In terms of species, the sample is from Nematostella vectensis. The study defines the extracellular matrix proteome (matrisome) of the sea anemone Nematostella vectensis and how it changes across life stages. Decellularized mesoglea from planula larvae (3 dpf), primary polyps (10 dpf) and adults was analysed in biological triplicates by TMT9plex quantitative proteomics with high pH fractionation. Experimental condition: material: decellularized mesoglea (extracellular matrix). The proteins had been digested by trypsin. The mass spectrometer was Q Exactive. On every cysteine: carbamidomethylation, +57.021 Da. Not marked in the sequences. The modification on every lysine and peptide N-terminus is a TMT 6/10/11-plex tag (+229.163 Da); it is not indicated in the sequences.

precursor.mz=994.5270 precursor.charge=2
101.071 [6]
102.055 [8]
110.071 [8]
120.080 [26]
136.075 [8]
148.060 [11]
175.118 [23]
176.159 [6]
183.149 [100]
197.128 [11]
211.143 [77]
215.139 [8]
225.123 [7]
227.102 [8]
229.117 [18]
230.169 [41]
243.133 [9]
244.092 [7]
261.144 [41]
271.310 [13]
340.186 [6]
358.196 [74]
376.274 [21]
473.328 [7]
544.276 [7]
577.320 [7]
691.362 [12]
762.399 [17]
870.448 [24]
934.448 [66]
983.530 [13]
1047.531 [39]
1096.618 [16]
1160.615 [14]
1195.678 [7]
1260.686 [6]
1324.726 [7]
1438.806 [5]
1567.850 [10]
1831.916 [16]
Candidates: {"M(+15.99)SLNAGDLLVELEPLE": "almost certain"}
Mods: oxidation on M1 | Formula: C84[13C]4H147N18[15N]O30S | Calculated monoisotopic mass: 1987.0386 Da | Precursor mass error: +0.4 ppm | Explained intensity: 52% | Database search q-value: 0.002 | Protein: Pyruvate carboxylase (NEMVEDRAFT_v1g159334, A7RIZ0) | Protein positions: 1125-1140 | Neutral mass: 1987.039 Da | Peptide ends: one end was not made by the enzyme
Peaks accounted for: 102.055 -> imm. E, 148.060 -> y1, 230.169 -> cleaved tag, 243.133 -> y2-H2O, 244.092 -> int AGD, 261.144 -> y2, 340.186 -> y3-H2O, 358.196 -> y3, 577.320 -> b3, 691.362 -> b4, 762.399 -> b5, 870.448 -> b7-CH4SO, 934.448 -> b7, 983.530 -> b8-CH4SO, 1047.531 -> b8, 1096.618 -> b9-CH4SO, 1160.615 -> b9, 1195.678 -> b10-CH4SO, 1324.726 -> b11-CH4SO